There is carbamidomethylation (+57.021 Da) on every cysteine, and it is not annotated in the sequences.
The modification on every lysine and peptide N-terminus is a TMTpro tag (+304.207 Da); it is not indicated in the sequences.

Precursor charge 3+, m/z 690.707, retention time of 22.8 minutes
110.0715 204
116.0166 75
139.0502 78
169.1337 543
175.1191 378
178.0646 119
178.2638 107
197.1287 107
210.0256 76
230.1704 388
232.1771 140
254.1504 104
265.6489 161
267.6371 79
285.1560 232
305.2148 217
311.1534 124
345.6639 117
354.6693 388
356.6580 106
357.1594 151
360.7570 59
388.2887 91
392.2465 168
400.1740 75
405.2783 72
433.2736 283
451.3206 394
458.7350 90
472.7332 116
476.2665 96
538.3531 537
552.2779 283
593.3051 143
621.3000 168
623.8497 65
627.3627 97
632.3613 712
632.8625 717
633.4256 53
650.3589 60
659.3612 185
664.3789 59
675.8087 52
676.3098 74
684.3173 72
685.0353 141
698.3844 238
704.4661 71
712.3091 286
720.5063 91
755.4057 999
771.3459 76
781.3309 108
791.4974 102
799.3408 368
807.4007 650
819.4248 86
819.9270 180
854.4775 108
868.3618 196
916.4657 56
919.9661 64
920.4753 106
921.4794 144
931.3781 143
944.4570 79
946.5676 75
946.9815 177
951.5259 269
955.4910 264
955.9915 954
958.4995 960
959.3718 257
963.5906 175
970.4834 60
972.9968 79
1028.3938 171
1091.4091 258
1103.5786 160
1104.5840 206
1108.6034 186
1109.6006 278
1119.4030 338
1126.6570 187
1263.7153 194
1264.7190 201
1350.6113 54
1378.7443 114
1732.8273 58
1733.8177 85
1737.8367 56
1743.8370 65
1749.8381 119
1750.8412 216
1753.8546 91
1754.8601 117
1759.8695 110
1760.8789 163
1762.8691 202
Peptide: QCVDHYNEIKR (confident)
Molecular formula: C77[13C]14H146N22[15N]4O26S; Calculated mass: 2069.0973 Da; Explained intensity: 27%; Cleavages seen: 8 of 10; Taxon: Mus musculus; Neutral mass: 2069.099 Da
Assigned peaks: {"175.1191": "y1+", "720.5063": "y3+", "360.7570": "y3++", "963.5906": "y5+", "1126.6570": "y6+", "1263.7153": "y7+", "632.3613": "y7++", "1378.7443": "y8+", "819.4248": "y10++", "433.2736": "b1+", "593.3051": "b2+", "807.4007": "b4+", "944.4570": "b5+", "472.7332": "b5++", "1350.6113": "b8+", "675.8087": "b8++", "946.5676": "y5-NH3+", "623.8497": "y7-NH3++", "405.2783": "a1+", "664.3789": "a3+", "916.4657": "a5+", "685.0353": "precursor-NH3+++", "110.0715": "immonium H", "305.2148": "tag ion", "632.8625": "y7++ isotope", "676.3098": "b8++ isotope", "1264.7190": "y7+ isotope"}

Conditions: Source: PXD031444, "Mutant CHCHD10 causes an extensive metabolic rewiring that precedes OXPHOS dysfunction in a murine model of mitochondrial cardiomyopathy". The origin of the sample is Mus musculus. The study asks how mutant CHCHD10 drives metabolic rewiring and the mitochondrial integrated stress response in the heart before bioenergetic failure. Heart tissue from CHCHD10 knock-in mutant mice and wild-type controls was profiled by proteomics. Sample conditions: material: heart. For digestion, trypsin was used. Peptides were fragmented with HCD and the spectra were recorded on Orbitrap Fusion Lumos.